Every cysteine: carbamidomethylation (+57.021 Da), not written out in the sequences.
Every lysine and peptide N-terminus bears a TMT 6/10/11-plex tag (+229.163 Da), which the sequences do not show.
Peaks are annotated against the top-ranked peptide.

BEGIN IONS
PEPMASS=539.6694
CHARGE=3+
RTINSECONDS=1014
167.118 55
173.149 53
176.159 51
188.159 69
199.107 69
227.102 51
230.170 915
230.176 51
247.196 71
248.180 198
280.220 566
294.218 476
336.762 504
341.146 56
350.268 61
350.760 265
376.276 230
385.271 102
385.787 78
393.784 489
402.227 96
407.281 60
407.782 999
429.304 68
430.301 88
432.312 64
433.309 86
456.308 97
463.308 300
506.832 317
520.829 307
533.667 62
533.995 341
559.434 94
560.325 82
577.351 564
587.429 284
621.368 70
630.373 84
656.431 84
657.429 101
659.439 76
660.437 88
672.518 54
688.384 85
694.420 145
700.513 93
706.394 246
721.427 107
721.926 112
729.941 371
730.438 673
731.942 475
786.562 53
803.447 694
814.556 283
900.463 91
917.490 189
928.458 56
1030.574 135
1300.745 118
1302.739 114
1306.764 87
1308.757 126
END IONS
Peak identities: 376.276 is y1 +K; 463.308 is y2 +S; 577.351 is y3 +N; 706.394 is y4 +E; 803.447 is y5 +P; 402.227 is y5^2; 917.490 is y6 +N; 1030.574 is y7 +I; 587.429 is b1 +K; 294.218 is b1^2; 700.513 is b2 +I; 350.760 is b2^2; 814.556 is b3 +N; 407.782 is b3^2; 456.308 is b4^2 +P; 520.829 is b5^2 +E; 621.368 is b7^2 +NS; 560.325 is y3-NH3; 688.384 is y4-H2O; 900.463 is y6-NH3; 559.434 is a1; 672.518 is a2; 786.562 is a3; 533.667 is prec-H2O^3; 533.995 is prec-NH3^3; 199.107 is int(PE-CO); 227.102 is int(PE); 341.146 is int(NPE); 230.170 is cleaved tag
Plausible peptides:
  KINPENSK: 0.99
Theoretical neutral mass: 1615.9866 Da
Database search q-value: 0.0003
Organism: Rattus norvegicus
Neutral mass: 1615.986 Da

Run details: Biological source: Rattus norvegicus. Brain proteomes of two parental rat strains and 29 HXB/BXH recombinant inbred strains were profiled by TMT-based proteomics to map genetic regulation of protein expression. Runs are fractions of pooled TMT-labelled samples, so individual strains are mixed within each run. Peptides were generated by digestion with trypsin. Measured on Orbitrap Fusion (HCD).